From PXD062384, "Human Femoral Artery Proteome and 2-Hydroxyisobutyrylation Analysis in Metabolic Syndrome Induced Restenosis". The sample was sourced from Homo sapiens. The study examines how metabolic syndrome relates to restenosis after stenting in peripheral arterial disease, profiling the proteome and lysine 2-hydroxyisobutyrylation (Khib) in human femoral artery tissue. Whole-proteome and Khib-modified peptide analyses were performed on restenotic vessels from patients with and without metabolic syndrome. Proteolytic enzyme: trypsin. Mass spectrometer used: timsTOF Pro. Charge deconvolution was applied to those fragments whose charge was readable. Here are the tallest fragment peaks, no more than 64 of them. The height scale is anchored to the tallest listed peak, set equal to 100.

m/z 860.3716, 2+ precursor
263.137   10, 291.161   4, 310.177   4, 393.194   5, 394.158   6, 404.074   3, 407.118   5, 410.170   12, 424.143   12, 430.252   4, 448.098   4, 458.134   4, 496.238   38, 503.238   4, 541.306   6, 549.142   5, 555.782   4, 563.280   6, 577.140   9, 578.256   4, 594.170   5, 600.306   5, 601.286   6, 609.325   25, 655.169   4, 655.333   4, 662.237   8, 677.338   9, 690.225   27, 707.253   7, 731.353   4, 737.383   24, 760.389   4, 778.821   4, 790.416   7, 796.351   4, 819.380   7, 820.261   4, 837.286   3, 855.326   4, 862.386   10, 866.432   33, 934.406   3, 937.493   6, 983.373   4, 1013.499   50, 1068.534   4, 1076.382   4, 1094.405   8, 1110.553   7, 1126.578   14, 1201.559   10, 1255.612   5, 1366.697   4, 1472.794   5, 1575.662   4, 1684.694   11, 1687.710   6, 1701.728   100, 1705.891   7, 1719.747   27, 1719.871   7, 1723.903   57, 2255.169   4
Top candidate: QNC[Cysteinyl]ELFEQLGEYK 90%
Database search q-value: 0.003
Organism: Homo sapiens
Observed mass: 1718.729 Da
Order taken from the database: N2-C3, G10-E11, Y12-K13
Marked peaks: 310.177: y2; 448.098: b3-NH3; 496.238: y4; 577.140: b4-NH3; 594.170: b4; 609.325: y5; 690.225: b5-NH3; 707.253: b5; 737.383: y6; 796.351: y12++; 837.286: b6-NH3; 866.432: y7; 983.373: b7; 1013.499: y8; 1094.405: b8-NH3; 1126.578: y9; 1255.612: y10; 1719.747: parent